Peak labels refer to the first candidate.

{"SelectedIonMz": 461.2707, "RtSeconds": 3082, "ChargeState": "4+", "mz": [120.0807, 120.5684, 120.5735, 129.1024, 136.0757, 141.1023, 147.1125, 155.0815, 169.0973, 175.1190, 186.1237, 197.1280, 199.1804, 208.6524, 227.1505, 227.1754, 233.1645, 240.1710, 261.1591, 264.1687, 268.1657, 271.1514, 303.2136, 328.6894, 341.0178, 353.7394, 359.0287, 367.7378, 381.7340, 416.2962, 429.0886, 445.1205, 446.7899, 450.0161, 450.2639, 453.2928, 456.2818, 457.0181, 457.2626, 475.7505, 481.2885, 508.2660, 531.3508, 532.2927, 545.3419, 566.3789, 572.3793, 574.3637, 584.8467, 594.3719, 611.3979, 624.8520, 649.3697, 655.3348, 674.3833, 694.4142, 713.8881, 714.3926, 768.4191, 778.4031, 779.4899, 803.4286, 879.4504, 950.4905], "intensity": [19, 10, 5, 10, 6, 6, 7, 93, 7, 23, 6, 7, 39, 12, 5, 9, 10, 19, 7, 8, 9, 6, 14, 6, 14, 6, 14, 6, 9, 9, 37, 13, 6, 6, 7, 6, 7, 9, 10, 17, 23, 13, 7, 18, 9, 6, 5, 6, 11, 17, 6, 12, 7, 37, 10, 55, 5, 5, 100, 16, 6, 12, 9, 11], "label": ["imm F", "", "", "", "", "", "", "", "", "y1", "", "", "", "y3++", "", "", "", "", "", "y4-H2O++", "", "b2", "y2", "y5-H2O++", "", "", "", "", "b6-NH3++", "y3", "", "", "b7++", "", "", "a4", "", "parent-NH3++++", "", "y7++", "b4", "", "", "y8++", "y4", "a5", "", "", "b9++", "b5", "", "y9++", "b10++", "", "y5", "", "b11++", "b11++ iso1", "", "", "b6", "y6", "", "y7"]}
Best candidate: NRPILK(+57.02)IFEEEIKR
Certainty: 0.90
Elemental formula: C83H140N24O23 | Precursor mass error: +0.7 ppm | Intensity explained: 32% | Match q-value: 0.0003 | Protein: Chromosome condensation protein dpy-27 (dpy-27, P48996) | Organism: Caenorhabditis elegans | Precursor neutral mass: 1841.054 Da

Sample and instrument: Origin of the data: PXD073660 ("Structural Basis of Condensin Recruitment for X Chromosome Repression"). Origin (species): Caenorhabditis elegans. Sample details: treatment: BS3 cross-linking; dose: 0.5 mM BS3; extract: in-gel trypsin digest of cross-linked bands. The proteins were cleaved with trypsin. The mass spectrometer was Orbitrap Ascend.